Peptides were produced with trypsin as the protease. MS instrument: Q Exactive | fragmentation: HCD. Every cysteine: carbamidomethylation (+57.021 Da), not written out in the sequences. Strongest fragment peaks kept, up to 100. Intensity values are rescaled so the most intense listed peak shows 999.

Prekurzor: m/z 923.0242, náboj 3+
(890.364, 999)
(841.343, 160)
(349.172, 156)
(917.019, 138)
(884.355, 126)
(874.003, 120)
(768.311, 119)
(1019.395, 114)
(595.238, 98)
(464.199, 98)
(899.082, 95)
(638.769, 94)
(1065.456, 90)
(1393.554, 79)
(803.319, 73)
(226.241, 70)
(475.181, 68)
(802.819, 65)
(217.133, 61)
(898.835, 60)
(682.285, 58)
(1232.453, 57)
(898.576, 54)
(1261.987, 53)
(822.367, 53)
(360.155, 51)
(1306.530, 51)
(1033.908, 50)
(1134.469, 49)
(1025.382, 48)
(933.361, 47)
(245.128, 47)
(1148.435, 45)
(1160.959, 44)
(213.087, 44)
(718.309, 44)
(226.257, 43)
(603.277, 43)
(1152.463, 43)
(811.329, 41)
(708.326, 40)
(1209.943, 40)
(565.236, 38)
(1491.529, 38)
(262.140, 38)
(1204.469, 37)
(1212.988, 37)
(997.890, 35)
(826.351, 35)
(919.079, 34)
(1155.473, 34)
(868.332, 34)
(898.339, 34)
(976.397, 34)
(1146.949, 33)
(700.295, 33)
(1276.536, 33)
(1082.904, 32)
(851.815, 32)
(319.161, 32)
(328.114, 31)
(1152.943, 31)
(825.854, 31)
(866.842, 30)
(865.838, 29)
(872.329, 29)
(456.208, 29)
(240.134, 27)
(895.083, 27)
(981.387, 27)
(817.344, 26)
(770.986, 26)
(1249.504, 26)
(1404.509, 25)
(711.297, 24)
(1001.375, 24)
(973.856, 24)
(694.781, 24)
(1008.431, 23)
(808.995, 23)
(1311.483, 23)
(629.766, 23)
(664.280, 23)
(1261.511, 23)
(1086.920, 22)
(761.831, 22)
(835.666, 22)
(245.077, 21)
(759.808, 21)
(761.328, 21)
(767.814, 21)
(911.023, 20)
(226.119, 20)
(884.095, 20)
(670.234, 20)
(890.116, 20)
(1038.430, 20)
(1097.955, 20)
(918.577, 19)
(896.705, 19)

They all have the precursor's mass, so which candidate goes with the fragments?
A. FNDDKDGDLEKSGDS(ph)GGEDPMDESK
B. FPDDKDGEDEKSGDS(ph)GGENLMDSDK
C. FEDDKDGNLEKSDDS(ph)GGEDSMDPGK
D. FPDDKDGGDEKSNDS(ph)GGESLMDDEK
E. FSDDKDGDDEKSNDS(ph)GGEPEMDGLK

Option B: FPDDKDGEDEKSGDS(ph)GGENLMDSDK. Looking at matched b and y ions, we get 1 for A, 30 for B, 0 for C, 10 for D and 0 for E.

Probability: 0.99
Matched peaks:
  262.14 y2
  349.17 y3
  464.20 y4
  595.24 y5
  708.33 y6
  822.37 y7
  1008.43 y9
  1065.46 y10
  1232.45 y11
  1404.51 y13
  1491.53 y14
  1025.38 y19^2+
  1082.90 y20^2+
  1146.95 y21^2+
  1204.47 y22^2+
  1261.99 y23^2+
  874.00 y24^3+
  245.13 b2
  360.16 b3
  475.18 b4
  603.28 b5
  718.31 b6
  1019.40 b9
  1148.44 b10
  1276.54 b11
  638.77 b11^2+
  682.29 b12^2+
  768.31 b14^2+
  851.82 b15^2+
  1086.92 b20^2+
  1209.94 b22^2+
  1134.47 y11-98
  1249.50 y12-98
  1306.53 y13-98
  1393.55 y14-98
  761.33 y15-98^2+
  825.85 y16-98^2+
  865.84 y16-18^2+
  976.40 y19-98^2+
  1033.91 y20-98^2+
  1097.96 y21-98^2+
  1155.47 y22-98^2+
  1212.99 y23-98^2+
  1261.51 y24-98^2+
  700.30 b6-18
  1001.38 b9-18
  629.77 b11-18^2+
  759.81 b14-17^2+
  802.82 b15-98^2+
  981.39 b19-98^2+
  1160.96 b22-98^2+
  217.13 a2
  890.36 precursor-98^3+
  917.02 precursor-18^3+
  213.09 internal-PD
  245.08 internal-ED
  328.11 internal-PDD
  456.21 internal-PDDK
  761.83 y15-98^2+ isotope
  803.32 b15-98^2+ isotope
  826.35 y16-98^2+ isotope